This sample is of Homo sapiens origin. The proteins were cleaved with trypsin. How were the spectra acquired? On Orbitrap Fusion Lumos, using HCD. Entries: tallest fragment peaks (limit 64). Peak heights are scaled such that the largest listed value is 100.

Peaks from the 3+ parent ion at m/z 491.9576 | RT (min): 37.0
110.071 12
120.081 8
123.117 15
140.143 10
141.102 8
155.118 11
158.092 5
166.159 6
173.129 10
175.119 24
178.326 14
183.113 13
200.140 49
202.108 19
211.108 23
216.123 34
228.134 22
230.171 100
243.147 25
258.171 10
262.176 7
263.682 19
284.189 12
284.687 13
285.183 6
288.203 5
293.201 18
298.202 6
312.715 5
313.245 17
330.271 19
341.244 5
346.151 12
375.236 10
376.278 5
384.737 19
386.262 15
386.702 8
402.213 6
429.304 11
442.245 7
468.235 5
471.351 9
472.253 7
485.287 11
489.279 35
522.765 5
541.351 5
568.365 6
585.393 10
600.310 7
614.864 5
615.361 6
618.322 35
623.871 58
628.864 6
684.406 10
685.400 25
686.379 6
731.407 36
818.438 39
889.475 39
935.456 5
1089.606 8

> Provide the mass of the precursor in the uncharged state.
1472.851 Da, found by subtracting 1.00728 from the m/z and multiplying the difference by 3.

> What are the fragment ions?
ion	m/z
y1-17	158.09
y1	175.12
a2	200.14
b2-17	211.11
b2	228.13
tag ion	230.17
b3-17^2+	284.69
y2	288.20
b3^2+	293.20
y3	375.24
internal K[TMT6plex]A	429.30
internal LK[TMT6plex]	471.35
y4-17	472.25
y4	489.28
b3-17	568.37
b3	585.39
y5-18	600.31
y9-18^2+	614.86
y9-17^2+	615.36
y5	618.32
y9^2+	623.87
y6	731.41
y7	818.44
y8	889.48

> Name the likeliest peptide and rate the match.
NLK[TMT6plex]ASLENSLR
Est. probability: 99%

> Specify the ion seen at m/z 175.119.
m/z: 175.119 | Ion: y1 | Description: the last residue (R), charge 1+

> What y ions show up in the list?
y1, y2, y3, y4, y5, y6, y7, y8 and y9.